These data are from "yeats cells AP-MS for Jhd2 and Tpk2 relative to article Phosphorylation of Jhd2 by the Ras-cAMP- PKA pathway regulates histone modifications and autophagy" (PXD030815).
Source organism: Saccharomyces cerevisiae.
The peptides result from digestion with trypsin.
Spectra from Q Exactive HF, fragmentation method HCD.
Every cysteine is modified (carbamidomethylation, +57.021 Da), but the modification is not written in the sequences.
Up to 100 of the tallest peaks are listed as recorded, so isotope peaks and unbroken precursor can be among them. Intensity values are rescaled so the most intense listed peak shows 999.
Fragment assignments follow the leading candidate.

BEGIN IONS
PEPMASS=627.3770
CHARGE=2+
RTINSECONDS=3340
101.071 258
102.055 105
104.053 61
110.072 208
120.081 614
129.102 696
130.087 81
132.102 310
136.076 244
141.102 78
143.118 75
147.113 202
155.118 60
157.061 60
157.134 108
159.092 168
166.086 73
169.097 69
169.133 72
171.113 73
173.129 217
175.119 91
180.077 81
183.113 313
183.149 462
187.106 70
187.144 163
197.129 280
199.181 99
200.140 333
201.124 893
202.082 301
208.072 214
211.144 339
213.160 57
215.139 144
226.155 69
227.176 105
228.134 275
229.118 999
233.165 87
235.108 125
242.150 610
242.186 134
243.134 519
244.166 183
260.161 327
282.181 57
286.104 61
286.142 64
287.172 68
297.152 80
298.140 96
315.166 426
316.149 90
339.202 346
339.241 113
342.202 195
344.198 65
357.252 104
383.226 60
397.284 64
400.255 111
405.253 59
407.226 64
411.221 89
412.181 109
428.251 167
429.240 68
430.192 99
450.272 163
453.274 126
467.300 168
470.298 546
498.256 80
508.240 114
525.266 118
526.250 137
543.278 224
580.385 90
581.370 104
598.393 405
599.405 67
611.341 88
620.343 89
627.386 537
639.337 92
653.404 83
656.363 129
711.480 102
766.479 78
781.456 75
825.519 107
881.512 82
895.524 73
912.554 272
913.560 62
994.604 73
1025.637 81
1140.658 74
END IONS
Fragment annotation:
m/z 229.12: b2
m/z 201.12: a2
m/z 242.15: y2-18
m/z 470.30: y4
m/z 243.13: y2-17
m/z 315.17: int(LSN)
m/z 598.39: y5
m/z 339.20: int(PIQ)
m/z 260.16: y2
m/z 132.10: y1
m/z 912.55: y8
m/z 101.07: imm(Q)
m/z 543.28: b5
m/z 342.20: b3
m/z 467.30: int(KPIQ)
m/z 428.25: int(LSNI)
m/z 526.25: b5-17
m/z 656.36: b6
m/z 453.27: y4-17
m/z 525.27: b5-18
m/z 339.24: int(IKP)
m/z 825.52: y7
m/z 581.37: y5-17
m/z 711.48: y6
m/z 430.19: int(DLSN)
m/z 298.14: int(DLS-18)
m/z 639.34: b6-17
m/z 316.15: int(DLS)
m/z 411.22: b4-18
m/z 881.51: b8
m/z 1025.64: y9
m/z 1140.66: y10
m/z 895.52: y8-17
m/z 994.60: b9
m/z 429.24: b4
m/z 913.56: y8 isotope
Peptide: LDLSNIKPIQL (99%)
Intensity explained: 47%; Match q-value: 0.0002; Source protein: Pyruvate dehydrogenase complex protein X component, mitochondrial (PDX1, P16451); Protein positions: 231-241; Observed mass: 1252.739 Da; Order taken from the database: none